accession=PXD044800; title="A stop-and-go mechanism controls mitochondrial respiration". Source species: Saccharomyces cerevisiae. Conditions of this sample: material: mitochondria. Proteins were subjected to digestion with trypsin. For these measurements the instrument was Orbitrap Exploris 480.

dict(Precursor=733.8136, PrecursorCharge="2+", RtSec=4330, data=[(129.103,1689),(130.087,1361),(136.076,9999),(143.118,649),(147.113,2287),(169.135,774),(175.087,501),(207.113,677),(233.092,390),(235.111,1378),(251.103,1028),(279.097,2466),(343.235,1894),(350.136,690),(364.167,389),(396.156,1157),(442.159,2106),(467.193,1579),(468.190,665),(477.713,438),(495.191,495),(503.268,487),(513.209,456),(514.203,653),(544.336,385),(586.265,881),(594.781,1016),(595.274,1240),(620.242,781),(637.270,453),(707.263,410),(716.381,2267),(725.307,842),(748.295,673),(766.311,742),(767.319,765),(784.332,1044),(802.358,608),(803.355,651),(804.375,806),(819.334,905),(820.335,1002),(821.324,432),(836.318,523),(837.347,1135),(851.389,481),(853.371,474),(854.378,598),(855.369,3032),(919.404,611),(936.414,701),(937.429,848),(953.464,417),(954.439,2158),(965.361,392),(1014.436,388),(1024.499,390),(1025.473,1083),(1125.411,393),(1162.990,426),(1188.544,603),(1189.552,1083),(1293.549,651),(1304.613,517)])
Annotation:
m/z 129.103: y(1)-H2O
m/z 130.087: y(1)-NH3
m/z 136.076: imm(Y)
m/z 147.113: y(1)
m/z 207.113: int. YA-CO
m/z 235.111: int. YA
m/z 251.103: a(2)
m/z 279.097: b(2)
m/z 343.235: y(3)
m/z 350.136: int. DYA
m/z 442.159: b(3)
m/z 477.713: y(8)^2+
m/z 495.191: b(4)-H2O
m/z 503.268: y(4)
m/z 513.209: b(4)
m/z 586.265: y(10)-NH3^2+
m/z 594.781: y(10)^2+
m/z 725.307: p-NH3^2+
m/z 766.311: y(6)-H2O
m/z 784.332: y(6)
m/z 836.318: b(7)
m/z 837.347: y(7)-H2O
m/z 855.369: y(7)
m/z 936.414: y(8)-H2O
m/z 954.439: y(8)
m/z 1025.473: y(9)
m/z 1188.544: y(10)
Peptide: YDYAVAEQC[Carbamidomethyl]PVK + an aluminium ion in place of three protons (+23.958 Da) (site open)
Conf.: high
Organism: Saccharomyces cerevisiae
Measured neutral mass: 1465.613 Da